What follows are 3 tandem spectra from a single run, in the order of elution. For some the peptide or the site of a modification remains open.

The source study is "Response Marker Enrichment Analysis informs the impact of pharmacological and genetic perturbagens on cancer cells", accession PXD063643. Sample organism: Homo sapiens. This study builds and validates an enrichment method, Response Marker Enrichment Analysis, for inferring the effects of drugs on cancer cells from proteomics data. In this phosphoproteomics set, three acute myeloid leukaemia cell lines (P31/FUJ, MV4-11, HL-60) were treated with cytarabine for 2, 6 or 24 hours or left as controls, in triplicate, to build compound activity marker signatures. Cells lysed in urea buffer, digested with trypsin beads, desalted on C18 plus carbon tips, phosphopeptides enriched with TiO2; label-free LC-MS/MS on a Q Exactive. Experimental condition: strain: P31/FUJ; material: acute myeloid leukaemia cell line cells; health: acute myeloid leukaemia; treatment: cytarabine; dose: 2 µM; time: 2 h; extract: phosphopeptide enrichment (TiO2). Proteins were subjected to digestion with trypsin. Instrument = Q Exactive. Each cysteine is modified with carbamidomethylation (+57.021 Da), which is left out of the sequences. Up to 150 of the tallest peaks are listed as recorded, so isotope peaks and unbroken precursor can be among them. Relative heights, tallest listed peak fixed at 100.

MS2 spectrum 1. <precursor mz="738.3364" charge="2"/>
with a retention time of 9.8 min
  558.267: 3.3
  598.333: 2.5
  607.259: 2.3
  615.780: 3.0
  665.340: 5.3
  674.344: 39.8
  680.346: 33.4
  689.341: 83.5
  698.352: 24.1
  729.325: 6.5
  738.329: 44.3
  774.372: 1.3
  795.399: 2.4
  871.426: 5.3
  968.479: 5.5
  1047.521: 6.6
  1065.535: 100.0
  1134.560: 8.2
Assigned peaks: {"774.372": "y8", "871.426": "y9 +P", "968.479": "y10 +P", "1065.535": "y11 +P", "1047.521": "y11-H2O", "1134.560": "y12-H3PO4", "689.341": "precursor-H3PO4²⁺", "729.325": "precursor-H2O²⁺"}
Proposed peptide: RSS[Phospho]PPPPPSGSSSR
Confidence: good

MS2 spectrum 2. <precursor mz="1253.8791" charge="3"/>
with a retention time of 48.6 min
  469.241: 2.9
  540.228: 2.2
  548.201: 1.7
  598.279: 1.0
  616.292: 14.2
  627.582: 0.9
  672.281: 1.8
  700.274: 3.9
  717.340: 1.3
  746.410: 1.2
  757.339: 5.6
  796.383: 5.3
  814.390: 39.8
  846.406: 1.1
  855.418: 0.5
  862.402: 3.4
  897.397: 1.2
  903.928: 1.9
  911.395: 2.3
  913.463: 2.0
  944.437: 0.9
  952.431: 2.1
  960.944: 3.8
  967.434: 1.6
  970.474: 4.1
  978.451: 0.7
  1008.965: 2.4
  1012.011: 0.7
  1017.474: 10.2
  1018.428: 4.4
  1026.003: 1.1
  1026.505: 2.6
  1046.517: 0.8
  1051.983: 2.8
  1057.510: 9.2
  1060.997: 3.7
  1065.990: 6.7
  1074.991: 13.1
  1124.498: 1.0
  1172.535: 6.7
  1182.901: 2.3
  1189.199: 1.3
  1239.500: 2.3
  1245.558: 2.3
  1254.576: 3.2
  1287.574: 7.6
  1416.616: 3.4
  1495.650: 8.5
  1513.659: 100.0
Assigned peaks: {"616.292": "y6", "717.340": "y7 +T", "814.390": "y8 +P", "913.463": "y9 +V", "970.474": "y10 +G", "1057.510": "y11 +S", "1172.535": "y12 +D", "1287.574": "y13 +D", "1416.616": "y14 +E", "1513.659": "y15 +P", "757.339": "y15²⁺", "862.402": "b8", "598.279": "y6-H2O", "796.383": "y8-H2O", "1495.650": "y15-H2O", "469.241": "b5-H3PO4", "846.406": "b15-H3PO4²⁺", "903.928": "b16-H3PO4²⁺", "1074.991": "b19-H3PO4²⁺", "1245.558": "b22-H3PO4²⁺", "540.228": "PTPED internal"}
Proposed peptide: SKPSS[Phospho]PVVS[Phospho]EKEFNLDDNIPEDDSGVPTPEDAGK
Confidence: fair
Other possibilities: SKPS[Phospho]SPVVS[Phospho]EKEFNLDDNIPEDDSGVPTPEDAGK, speculative; S[Phospho]KPSSPVVS[Phospho]EKEFNLDDNIPEDDSGVPTPEDAGK, speculative
The peaks do not settle the modification site.

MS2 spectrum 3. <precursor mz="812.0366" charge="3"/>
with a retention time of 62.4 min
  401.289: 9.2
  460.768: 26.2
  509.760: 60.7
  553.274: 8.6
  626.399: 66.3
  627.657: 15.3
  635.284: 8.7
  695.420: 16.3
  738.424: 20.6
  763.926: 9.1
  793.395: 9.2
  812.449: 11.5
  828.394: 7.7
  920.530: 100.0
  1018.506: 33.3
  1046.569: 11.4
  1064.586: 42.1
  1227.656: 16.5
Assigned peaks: {"401.289": "y3 +LIR", "626.399": "y5 +PQ", "793.395": "y6 +S[Phospho]", "1018.506": "y8 +PQ", "509.760": "y8²⁺", "553.274": "y9²⁺ +S", "635.284": "b6", "695.420": "y6-H3PO4", "920.530": "y8-H3PO4", "460.768": "y8-H3PO4²⁺", "1064.586": "y10-H3PO4", "1227.656": "y11-H3PO4"}
Proposed peptide: MAGIFDVNTCYGSPQS[Phospho]PQLIR
Confidence: good